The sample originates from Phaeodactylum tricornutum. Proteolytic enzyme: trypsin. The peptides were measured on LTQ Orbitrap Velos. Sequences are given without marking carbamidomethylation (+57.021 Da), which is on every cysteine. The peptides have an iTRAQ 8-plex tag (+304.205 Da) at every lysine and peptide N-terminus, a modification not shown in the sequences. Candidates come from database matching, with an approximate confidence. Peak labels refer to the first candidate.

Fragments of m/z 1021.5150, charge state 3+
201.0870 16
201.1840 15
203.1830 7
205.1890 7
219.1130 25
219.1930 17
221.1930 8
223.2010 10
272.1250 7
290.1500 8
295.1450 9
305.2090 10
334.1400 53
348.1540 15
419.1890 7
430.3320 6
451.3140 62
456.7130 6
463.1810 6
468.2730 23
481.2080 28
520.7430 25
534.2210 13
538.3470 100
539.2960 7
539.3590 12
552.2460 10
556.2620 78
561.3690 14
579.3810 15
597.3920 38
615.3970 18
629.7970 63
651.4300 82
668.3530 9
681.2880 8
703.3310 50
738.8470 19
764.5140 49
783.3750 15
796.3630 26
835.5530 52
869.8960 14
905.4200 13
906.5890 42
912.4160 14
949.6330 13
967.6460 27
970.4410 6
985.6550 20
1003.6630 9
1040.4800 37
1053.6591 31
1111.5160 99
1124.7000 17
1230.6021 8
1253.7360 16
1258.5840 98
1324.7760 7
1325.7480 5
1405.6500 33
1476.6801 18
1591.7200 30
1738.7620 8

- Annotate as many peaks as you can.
  451.3140 [y1 +K]; 538.3470 [y2 +S]; 651.4300 [y3 +I]; 764.5140 [y4 +L]; 835.5530 [y5 +A]; 906.5890 [y6 +A]; 1053.6591 [y7 +F]; 1124.7000 [y8 +A]; 1253.7360 [y9 +E]; 1324.7760 [y10 +A]; 468.2730 [b1 +Y]; 668.3530 [b3 +AE]; 783.3750 [b4 +D]; 912.4160 [b5 +E]; 1040.4800 [b6 +Q]; 1111.5160 [b7 +A]; 1258.5840 [b8 +F]; 1405.6500 [b9 +F]; 1476.6801 [b10 +A]; 1591.7200 [b11 +D]; 1738.7620 [b12 +F]; 201.0870 [int AE]; 219.1130 [int AF]; 272.1250 [int AEA]; 290.1500 [int AFA]; 295.1450 [int FF]; 334.1400 [int FAD]; 348.1540 [int FAE]; 419.1890 [int FAEA]; 463.1810 [int DFAE]; 481.2080 [int FFAD]; 305.2090 [cleaved tag]

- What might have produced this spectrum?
  YAEDEQAFFADFAEAFAALISK
Estimated confidence: 90%
Other candidates: none